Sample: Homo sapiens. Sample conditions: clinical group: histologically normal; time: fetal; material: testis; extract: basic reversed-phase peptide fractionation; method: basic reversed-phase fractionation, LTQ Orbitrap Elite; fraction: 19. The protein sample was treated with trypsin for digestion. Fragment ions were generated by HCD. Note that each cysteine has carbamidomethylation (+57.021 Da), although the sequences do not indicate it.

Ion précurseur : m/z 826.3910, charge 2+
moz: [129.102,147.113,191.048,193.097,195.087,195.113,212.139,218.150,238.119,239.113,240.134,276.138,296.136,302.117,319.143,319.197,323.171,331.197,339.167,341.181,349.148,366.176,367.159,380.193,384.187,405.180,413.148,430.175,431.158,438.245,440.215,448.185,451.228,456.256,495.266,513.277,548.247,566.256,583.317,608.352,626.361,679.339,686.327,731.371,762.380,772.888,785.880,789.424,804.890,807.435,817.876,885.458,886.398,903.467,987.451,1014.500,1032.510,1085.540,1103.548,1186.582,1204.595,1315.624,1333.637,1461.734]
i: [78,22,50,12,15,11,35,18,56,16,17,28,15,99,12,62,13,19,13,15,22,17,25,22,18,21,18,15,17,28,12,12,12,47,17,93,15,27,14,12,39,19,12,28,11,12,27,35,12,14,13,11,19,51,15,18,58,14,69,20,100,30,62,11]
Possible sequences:
1. [Carbamyl]-M[Oxidation]KETAENYLGHTAK (very strong)
Elemental formula: C69H110N20O25S | Error: +0.2 ppm | Cleavages seen: 13 of 13 | Protein: Stress-70 protein, mitochondrial (HSPA9, P38646) | Location: 174-187 | Measured neutral mass: 1650.767 Da
Matched peaks: y1-H2O at 129.102 | y1 at 147.113 | b1 at 191.048 | GH internal at 195.087 | y2 at 218.150 | HT internal at 239.113 | GHT internal at 296.136 | b2-NH3 at 302.117 | b2 at 319.143 | y3 at 319.197 | b3-CH4SO at 384.187 | b3-H2O at 430.175 | b3-NH3 at 431.158 | y4-H2O at 438.245 | b3 at 448.185 | y4 at 456.256 | y5-H2O at 495.266 | y5 at 513.277 | y6-H2O at 608.352 | y6 at 626.361 | y13++ at 731.371 | y7 at 789.424 | prec-NH3++ at 817.876 | y8-H2O at 885.458 | y8 at 903.467 | y9-H2O at 1014.500 | y9 at 1032.510 | y10-H2O at 1085.540 | y10 at 1103.548 | y11-H2O at 1186.582 | y11 at 1204.595 | y12-H2O at 1315.624 | y12 at 1333.637 | y13 at 1461.734